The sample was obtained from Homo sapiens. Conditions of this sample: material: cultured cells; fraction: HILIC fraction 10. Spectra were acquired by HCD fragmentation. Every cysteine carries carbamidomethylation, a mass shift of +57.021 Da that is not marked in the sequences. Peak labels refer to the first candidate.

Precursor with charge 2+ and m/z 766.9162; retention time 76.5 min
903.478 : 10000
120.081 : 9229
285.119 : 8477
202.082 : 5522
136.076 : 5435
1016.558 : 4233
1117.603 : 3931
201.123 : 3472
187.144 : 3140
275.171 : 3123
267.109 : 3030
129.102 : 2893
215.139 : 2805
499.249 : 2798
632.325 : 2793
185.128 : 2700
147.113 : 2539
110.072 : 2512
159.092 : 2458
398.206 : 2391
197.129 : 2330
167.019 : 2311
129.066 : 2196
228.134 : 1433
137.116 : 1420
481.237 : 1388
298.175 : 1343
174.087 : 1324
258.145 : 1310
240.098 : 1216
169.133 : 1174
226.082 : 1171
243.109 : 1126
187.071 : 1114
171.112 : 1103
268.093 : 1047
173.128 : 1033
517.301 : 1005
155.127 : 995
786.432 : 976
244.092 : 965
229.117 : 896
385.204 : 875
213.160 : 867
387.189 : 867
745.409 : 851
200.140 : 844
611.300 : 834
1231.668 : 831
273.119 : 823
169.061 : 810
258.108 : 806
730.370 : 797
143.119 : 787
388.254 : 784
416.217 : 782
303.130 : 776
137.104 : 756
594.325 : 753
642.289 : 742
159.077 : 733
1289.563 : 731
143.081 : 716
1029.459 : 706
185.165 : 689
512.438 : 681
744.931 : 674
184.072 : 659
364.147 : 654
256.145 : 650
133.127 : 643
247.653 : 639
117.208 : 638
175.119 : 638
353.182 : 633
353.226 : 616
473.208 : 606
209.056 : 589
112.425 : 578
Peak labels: 903.478 (y8) | 285.119 (b3-H2O) | 202.082 (b2) | 1016.558 (y9) | 1117.603 (y10) | 275.171 (y2) | 129.102 (y1-H2O) | 499.249 (b5-H2O) | 632.325 (y5) | 147.113 (y1) | 398.206 (b4-H2O) | 174.087 (a2) | 258.145 (y2-NH3) | 517.301 (y4) | 387.189 (GTID internal) | 745.409 (y6) | 388.254 (y3) | 416.217 (b4) | 303.130 (b3) | 184.072 (b2-H2O)
First choice: NSTLTIGTIDEIQK [99%]
Mods: none
Calculated mass: 1531.8094 Da
Precursor error: +5.5 ppm
Organism: Homo sapiens